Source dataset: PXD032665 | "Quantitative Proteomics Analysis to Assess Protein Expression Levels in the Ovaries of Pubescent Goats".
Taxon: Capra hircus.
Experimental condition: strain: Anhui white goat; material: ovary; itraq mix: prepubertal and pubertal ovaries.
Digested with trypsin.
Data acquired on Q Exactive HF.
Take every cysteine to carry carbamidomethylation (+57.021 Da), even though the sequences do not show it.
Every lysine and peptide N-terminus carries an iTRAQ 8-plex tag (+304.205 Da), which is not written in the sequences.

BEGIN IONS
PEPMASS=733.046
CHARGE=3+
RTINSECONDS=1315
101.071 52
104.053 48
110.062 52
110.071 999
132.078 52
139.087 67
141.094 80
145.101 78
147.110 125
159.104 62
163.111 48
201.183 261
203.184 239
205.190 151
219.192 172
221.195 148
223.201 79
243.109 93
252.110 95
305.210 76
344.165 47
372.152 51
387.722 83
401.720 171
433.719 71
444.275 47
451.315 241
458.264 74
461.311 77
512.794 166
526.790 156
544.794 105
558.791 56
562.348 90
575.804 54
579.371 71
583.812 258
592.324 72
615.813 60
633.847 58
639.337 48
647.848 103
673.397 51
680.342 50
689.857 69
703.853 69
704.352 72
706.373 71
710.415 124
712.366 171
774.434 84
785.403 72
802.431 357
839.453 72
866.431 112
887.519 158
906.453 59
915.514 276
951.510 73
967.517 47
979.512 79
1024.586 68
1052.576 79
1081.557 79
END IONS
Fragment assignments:
  451.315 y1
  579.371 y2
  710.415 y3
  839.453 y4
  967.517 y5
  1081.557 y6
  461.311 b1
  866.431 b4
  433.719 b4^2
  979.512 b5
  558.791 b6^2
  615.813 b7^2
  562.348 y2-17
  802.431 b4-64
  915.514 b5-64
  1052.576 b6-64
  372.152 internal NQE
  101.071 immonium Q
  104.053 immonium M
  110.071 immonium H
  305.210 intact tag
Ranking:
1) RM[+15.9949]EELHNQEMQK (0.99)
Elemental formula: C77[13C]14H153N27[15N]2O29S2 | Calculated mass: 2196.1241 Da | Share of listed intensity explained: 42% | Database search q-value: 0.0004